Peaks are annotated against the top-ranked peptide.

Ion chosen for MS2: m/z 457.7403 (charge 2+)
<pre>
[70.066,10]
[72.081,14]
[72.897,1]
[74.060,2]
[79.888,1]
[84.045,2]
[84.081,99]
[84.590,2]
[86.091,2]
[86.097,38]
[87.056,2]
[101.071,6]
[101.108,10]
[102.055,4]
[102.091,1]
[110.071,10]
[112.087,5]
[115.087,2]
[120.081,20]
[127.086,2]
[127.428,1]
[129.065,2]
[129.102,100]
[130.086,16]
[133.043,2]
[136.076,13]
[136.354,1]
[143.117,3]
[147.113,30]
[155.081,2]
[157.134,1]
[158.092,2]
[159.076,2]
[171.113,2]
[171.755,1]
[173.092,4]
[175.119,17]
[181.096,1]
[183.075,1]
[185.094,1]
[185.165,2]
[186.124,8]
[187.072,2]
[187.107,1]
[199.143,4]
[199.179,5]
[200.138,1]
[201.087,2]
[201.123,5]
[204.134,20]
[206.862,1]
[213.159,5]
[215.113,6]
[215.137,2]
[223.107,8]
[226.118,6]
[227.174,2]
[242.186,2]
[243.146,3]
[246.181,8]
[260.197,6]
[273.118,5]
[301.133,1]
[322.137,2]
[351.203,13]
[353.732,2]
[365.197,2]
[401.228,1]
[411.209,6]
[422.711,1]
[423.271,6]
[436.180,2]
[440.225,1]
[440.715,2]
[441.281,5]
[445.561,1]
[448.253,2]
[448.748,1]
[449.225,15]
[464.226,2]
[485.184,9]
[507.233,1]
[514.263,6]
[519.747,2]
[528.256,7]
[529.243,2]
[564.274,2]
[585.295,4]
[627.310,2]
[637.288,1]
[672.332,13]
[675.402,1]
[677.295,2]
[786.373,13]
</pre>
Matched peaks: y1 +K 147.113, y2 +G 204.134, y3 +F 351.203, y4 +Y 514.263, y5 +A 585.295, y6 +S 672.332, y7 +N 786.373, b2 +KN 243.146, b5 +SAY 564.274, y1-H2O 129.102, y1-NH3 130.086, y2-H2O 186.124, y2-NH3 187.107, b2-NH3 226.118, a1 101.108, parent-NH3(2+) 449.225, int(NSA) 273.118, int(SAY) 322.137, int(NSAY) 436.180, imm(K-NH3) 84.081, imm(N) 87.056, imm(F) 120.081, imm(Y) 136.076
Candidate: KNSAYFGK - secure, 99%
Formula: C42H63N11O12
Mass error: +0.3 ppm
Explained intensity: 61%
Bond coverage: 7 of 7
Measured neutral mass: 913.466 Da

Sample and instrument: Cleavage enzyme: trypsin.